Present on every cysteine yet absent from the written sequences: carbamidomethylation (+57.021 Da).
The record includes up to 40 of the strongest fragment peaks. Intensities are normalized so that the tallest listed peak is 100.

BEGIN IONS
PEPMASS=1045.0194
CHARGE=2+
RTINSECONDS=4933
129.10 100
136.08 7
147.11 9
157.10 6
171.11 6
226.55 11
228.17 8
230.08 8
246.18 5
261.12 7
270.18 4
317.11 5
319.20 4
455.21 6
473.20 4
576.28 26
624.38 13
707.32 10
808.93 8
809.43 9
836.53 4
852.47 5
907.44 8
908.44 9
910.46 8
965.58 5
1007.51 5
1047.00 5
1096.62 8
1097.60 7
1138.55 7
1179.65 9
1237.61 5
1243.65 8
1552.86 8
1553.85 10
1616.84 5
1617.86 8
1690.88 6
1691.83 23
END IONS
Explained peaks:
m/z 147.11: y1 +K
m/z 246.18: y2 +V
m/z 624.38: y5 +HQL
m/z 836.53: y7 +LV
m/z 965.58: y8 +E
m/z 1096.62: y9 +M
m/z 1243.65: y10 +M(ox)
m/z 1616.84: y13 +PYI
m/z 808.93: y13^2
m/z 157.10: b2 +GV
m/z 473.20: b5 +NDS
m/z 228.17: y2-H2O
m/z 1179.65: y10-CH4SO
m/z 1007.51: y17-H2O^2
m/z 129.10: a2
m/z 230.08: ND internal
m/z 261.12: PY internal
m/z 317.11: NDS internal
m/z 136.08: immonium Y
m/z 809.43: y13^2 isotope
m/z 1617.86: y13 isotope
Proposed peptide: GVNDSPYIM(ox)MELVHQLVK
Assignment confidence: 0.85
Not ruled out: -
Modified residues: oxidation on M9
Theoretical neutral mass: 2088.0384 Da
Matched intensity: 59%
Protein: L-lysine 2,3-aminomutase (Ferpe_0541, H9UAY6)
Protein positions: 266-283
Taxon: Fervidobacterium pennivorans
Neutral mass: 2088.024 Da

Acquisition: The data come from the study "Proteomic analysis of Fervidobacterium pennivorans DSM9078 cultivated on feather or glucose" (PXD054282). Organism of origin: Fervidobacterium pennivorans DSM 9078. The sample: strain: DSM 9078; genome: CP003260. Proteolysis was carried out with trypsin. Acquisition was done on Orbitrap Exploris 480.